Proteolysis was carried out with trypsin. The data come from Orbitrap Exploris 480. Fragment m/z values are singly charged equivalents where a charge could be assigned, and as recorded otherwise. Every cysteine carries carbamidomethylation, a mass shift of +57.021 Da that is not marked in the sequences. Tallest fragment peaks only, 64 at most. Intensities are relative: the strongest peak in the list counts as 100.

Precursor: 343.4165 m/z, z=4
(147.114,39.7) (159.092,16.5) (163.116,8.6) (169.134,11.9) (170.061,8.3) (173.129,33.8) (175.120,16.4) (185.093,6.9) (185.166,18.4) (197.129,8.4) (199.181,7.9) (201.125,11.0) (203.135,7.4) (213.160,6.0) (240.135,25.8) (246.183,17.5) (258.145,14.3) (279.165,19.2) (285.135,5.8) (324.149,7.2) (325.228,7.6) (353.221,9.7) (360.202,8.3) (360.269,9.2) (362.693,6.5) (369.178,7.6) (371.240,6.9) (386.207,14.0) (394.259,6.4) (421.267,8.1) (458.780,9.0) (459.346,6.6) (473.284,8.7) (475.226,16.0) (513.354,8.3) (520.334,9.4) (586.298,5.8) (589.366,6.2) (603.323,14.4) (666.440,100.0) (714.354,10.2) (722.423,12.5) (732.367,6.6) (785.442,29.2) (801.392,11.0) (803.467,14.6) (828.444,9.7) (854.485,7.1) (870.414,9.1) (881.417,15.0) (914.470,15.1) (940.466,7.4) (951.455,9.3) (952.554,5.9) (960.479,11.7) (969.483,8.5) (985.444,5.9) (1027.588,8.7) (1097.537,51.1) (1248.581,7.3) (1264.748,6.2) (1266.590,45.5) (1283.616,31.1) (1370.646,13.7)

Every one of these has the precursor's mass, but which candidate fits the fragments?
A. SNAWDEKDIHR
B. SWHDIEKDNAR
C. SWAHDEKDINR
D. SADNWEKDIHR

Final answer: B, SWHDIEKDNAR.

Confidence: firm, 99%
Annotated peaks:
imm(W)	159.092
y1	175.120
y3	360.202
y4	475.226
y5-17	586.298
y5	603.323
y6-18	714.354
y6	732.367
y8	960.479
y9	1097.537
y10-17	1266.590
y10	1283.616
precursor	1370.646